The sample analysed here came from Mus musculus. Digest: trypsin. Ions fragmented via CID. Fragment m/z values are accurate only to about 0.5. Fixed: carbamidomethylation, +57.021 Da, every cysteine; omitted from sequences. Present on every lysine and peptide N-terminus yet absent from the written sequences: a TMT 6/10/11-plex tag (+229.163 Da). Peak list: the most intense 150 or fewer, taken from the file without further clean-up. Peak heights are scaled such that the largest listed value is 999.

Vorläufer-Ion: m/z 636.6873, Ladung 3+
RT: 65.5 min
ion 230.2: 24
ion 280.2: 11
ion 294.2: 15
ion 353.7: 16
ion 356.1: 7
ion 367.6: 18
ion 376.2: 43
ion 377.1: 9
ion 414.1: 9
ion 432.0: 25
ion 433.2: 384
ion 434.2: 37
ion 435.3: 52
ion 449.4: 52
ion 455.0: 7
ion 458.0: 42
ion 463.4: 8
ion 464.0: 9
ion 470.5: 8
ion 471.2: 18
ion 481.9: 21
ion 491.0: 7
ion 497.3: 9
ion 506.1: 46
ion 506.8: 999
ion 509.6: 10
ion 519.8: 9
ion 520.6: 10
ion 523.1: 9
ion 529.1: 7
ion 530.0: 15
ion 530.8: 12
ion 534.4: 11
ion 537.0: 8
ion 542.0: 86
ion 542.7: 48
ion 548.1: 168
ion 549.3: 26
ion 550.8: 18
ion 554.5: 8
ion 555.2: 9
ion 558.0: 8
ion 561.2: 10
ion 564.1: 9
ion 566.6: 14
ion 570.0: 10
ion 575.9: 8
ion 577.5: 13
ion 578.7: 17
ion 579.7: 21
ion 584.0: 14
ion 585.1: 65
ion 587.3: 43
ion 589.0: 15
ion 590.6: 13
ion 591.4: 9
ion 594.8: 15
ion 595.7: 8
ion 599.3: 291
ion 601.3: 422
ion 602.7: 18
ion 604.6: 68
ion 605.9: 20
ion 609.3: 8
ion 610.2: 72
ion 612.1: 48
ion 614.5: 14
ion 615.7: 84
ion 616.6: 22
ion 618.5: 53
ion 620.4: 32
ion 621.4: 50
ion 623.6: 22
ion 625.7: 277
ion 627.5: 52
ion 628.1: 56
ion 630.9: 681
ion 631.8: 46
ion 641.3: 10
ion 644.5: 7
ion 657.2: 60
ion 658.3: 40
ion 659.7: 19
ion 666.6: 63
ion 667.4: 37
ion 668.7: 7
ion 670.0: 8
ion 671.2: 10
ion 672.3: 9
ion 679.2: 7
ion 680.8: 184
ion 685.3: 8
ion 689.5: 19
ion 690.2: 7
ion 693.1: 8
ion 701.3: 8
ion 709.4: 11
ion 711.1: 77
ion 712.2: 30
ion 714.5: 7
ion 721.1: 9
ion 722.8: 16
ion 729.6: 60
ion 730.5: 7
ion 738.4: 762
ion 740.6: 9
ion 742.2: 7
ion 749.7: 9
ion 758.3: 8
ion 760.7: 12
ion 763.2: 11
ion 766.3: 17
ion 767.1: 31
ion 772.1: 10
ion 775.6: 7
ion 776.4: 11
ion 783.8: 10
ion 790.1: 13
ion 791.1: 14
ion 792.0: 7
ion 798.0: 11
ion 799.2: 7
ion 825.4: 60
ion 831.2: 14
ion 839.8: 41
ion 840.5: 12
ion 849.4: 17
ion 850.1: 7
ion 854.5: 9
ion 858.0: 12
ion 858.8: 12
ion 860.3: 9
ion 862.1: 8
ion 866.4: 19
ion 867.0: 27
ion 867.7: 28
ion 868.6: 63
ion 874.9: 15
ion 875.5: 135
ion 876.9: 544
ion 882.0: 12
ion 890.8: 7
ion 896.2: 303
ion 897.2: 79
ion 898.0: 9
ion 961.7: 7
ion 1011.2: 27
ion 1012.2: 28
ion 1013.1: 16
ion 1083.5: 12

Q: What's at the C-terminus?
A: Lysine [K].

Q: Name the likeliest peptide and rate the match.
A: KFYDANYDGK, probability 99%

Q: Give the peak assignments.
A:
mz,ion
376.2,y1
377.1,y1 isotope
433.2,y2
434.2,y2 isotope
506.1,y7^2+
542.0,b5^2+
548.1,y3
549.3,y3 isotope
587.3,b1
599.3,b6^2+
630.9,p-H2O^3+
680.8,b7^2+
711.1,y4
712.2,y4 isotope
738.4,b8^2+
825.4,y5
896.2,y6
1011.2,y7

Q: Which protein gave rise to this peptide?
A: Microtubule-associated protein RP/EB family member 2 (Mapre2, Q8R001), residues 155 to 164.

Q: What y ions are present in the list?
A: y1, y2, y3, y4, y5, y6 and y7.

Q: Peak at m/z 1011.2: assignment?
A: Identity of m/z 1011.2: y7 - the last 7 residues (DANYDGK), charge 1+.

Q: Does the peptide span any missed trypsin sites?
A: It contains 1, located after K1.